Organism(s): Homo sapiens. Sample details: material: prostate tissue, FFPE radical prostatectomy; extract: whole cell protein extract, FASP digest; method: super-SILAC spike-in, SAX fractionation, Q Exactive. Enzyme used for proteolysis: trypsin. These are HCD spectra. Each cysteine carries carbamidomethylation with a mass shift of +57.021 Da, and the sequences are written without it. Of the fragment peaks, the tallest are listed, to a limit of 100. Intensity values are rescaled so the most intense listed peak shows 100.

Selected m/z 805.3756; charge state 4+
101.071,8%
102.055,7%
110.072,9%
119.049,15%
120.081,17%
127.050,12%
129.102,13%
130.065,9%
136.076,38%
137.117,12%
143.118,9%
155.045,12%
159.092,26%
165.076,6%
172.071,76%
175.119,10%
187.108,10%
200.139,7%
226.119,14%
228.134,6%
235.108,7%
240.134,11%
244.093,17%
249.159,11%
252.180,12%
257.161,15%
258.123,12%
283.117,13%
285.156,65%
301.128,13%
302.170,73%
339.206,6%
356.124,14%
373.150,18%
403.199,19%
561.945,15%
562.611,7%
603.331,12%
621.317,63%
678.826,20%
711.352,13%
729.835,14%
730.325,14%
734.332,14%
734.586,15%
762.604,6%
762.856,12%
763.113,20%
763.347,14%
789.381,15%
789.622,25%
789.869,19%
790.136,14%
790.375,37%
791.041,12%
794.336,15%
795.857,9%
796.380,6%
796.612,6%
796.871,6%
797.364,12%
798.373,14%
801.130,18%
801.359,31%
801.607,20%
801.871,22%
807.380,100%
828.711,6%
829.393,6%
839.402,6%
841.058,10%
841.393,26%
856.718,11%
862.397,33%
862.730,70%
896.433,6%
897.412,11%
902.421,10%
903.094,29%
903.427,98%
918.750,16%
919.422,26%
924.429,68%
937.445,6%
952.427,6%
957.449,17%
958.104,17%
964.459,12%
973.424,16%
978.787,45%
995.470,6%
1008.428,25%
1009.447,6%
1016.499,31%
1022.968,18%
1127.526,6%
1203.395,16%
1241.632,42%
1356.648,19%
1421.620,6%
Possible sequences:
  GNLYWTDWNRDNPKIETSYM(+15.99)DGTNRR: highly likely
Modifications: oxidation on M20
Chemical formula: C138H204N42O46S
Theoretical neutral mass: 3217.4636 Da
Precursor error: +3.0 ppm
Intensity explained: 36%
Organism: Homo sapiens
Neutral mass: 3217.473 Da
Annotation: 102.06 imm E; 136.08 imm Y; 155.05 b2-NH3+; 159.09 imm W; 172.07 b2+; 175.12 y1+; 257.16 a3+; 285.16 b3+; 302.17 y5++; 561.95 y14+++; 603.33 y5+; 729.84 y12++; 734.33 y23++++; 734.59 y23++++ isotope; 762.60 y24++++; 762.86 y24++++ isotope; 763.11 y24++++ 2nd isotope; 790.38 y19+++; 828.71 y20+++; 862.40 y21+++; 862.73 y21+++ isotope; 924.43 y22+++; 937.45 b15++; 964.46 y8-CH4SO+; 978.79 y23+++; 1421.62 b11+